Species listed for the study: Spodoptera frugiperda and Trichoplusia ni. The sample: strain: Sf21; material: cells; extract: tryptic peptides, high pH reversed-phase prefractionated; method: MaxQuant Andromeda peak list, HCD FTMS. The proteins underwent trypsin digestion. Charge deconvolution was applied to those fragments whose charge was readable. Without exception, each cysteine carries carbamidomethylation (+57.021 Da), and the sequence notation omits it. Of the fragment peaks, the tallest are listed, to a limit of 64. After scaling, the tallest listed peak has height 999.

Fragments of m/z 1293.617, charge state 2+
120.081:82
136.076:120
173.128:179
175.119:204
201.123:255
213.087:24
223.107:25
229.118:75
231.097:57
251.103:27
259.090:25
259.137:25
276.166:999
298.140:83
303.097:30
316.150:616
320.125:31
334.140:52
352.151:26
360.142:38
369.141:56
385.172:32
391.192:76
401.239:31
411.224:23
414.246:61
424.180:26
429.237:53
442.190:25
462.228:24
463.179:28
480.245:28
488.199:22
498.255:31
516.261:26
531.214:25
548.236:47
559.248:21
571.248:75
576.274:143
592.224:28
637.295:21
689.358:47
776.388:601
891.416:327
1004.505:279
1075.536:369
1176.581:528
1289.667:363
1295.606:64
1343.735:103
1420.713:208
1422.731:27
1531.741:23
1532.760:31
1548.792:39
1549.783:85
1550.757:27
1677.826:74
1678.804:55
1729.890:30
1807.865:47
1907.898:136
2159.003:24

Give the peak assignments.
y(2) 276.17, b(3) 316.15, y(7) 776.39, y(11) 1176.58, y(10) 1075.54, y(12) 1289.67, y(8) 891.42, y(9) 1004.51, b(2) 201.12, y(13) 1420.71, y(1) 175.12, a(2) 173.13, y(5) 576.27, y(17) 1907.90, immonium Y 136.08, b(3)-18 298.14, y(3) 391.19, int(ID) 229.12, y(15) 1677.83, int(TE) 231.10, b(15)-17 1678.80, b(4) 429.24, int(SYT-18) 334.14, y(6) 689.36, int(TEE) 360.14, a(4) 401.24, b(5)-18 498.26, int(SY) 251.10, b(5) 516.26, int(SYT) 352.15, int(EE) 259.09, y(2)-17 259.14, int(SY-28) 223.11, int(TE-18) 213.09, y(4) 462.23, y(14)-17 1531.74, b(4)-18 411.22, int(TEEQ) 488.20, y(5)-17 559.25

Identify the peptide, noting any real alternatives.
SIDISYTEEQMLTALDSLNADTR, 0.99